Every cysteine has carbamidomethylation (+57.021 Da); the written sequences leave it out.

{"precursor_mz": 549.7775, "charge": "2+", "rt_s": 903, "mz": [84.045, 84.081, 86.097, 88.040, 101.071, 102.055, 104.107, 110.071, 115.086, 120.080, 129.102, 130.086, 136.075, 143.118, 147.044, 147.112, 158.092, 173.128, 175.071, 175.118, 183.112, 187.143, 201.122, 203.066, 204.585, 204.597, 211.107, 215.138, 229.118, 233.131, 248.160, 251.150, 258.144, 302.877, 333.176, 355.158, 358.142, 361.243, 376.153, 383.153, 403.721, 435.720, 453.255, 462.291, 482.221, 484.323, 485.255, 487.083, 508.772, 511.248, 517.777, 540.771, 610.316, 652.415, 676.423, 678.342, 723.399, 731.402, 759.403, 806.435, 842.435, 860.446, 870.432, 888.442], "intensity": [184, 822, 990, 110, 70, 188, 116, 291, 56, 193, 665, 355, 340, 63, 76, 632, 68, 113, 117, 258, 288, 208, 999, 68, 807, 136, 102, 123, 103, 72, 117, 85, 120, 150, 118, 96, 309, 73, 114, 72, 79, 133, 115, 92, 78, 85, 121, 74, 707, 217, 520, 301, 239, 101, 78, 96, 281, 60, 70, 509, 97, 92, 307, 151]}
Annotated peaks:
y1 147.11
y3 355.16
y5 511.25
y6 610.32
y7 723.40
y8 870.43
y8 2+ 435.72
y9 2+ 485.26
b2 229.12
b3 376.15
y1-H2O 129.10
y1-NH3 130.09
y8-CH4SO 806.44
y8-CH4SO 2+ 403.72
y9-CH4SO 2+ 453.26
b2-H2O 211.11
b3-H2O 358.14
b9-CH4SO 888.44
a1 102.06
a2 201.12
parent-CH4SO 2+ 517.78
parent-H2O 2+ 540.77
imm. E-H2O 84.05
imm. K-NH3 84.08
imm. L/I 86.10
Potential peptides:
1. EVM(+15.99)IVGVGEK + a sodium ion in place of a proton (+21.982 Da) (site open) (0.90)
Neutral mass: 1097.540 Da

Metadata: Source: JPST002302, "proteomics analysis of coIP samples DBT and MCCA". Sample: Mus musculus. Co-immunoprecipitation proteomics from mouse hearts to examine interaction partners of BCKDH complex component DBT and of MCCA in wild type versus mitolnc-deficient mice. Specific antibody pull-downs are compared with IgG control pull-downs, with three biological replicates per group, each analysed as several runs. Sample conditions: genotype: wild type; treatment: anti-MCCA antibody pull-down. Protein digestion was performed with trypsin. Instrument: Q Exactive, HCD.